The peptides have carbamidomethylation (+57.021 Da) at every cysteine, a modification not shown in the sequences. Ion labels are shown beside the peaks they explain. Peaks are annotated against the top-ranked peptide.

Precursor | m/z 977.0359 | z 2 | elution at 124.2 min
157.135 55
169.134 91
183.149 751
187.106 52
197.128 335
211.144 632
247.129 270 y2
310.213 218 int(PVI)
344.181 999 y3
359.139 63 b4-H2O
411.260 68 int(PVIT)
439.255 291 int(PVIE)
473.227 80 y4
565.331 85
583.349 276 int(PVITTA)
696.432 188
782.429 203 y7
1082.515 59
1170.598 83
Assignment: MSASVPVITTAIPVIEPID [60%]

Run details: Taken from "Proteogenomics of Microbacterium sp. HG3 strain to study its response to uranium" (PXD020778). Organism(s): Microbacterium sp. Experimental condition: strain: HG3. Peptides were produced with trypsin as the protease. The spectra were recorded on Q Exactive HF.